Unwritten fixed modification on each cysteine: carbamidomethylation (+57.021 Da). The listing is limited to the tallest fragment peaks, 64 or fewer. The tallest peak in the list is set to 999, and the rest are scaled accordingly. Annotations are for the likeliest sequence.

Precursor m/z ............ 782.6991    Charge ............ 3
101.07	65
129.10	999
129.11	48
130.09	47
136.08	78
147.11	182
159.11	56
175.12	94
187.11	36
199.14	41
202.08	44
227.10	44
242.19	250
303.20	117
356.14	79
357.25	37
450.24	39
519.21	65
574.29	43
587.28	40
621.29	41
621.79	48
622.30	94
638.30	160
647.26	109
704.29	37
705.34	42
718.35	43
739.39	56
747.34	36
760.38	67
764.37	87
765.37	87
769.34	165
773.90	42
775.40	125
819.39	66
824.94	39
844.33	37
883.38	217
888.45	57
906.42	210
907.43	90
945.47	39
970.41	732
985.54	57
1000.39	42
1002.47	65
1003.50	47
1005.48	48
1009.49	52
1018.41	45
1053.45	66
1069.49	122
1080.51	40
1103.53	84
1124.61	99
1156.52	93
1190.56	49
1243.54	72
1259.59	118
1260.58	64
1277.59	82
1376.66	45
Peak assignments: {"147.11": "y1 +K", "303.20": "y3 +GV", "450.24": "y4 +M(ox)", "638.30": "y6 +GM", "769.34": "y7 +M", "883.38": "y8 +N", "970.41": "y9 +S", "1069.49": "y10 +V", "1156.52": "y11 +S", "1243.54": "y12 +S", "242.19": "b2 +LK", "760.38": "b6", "888.45": "b7 +Q", "945.47": "b8 +G", "1002.47": "b9 +G", "1103.53": "b10 +T", "1190.56": "b11 +S", "1277.59": "b12 +S", "1376.66": "b13 +V", "129.10": "y1-H2O", "130.09": "y1-NH3", "705.34": "y7-CH4SO", "819.39": "y8-CH4SO", "906.42": "y9-CH4SO", "1005.48": "y10-CH4SO", "587.28": "b11-NH3^2+", "1259.59": "b12-H2O", "1260.58": "b12-NH3", "159.11": "int(SV-CO)", "187.11": "int(SV)", "202.08": "int(SN)", "227.10": "int(PE)", "356.14": "int(PEE)", "519.21": "int(PEEY)", "704.29": "int(PEEYQG)", "101.07": "imm Q", "136.08": "imm Y"}
Candidates, best first:
* LKPEEYQGGTSSVSNMGMM(ox)GVK: 90%
* LKPEEYQGGTSSVSNMGM(ox)MGVK: 5%
Positional isomers that this scan does not fully resolve.
Modifications: oxidation on M19; Elemental formula: C97H160N26O35S3; Calculated mass: 2345.0702 Da; Error: +2.3 ppm; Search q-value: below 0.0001; Measured neutral mass: 2345.075 Da; Residues whose order the peaks leave open: L1-K2, P3-Y6, G17-M18, G20-V21

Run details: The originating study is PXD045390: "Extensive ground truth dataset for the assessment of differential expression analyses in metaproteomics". Digestion was done with trypsin. Tandem mass spectra were obtained on Orbitrap Exploris 480 by means of HCD fragmentation.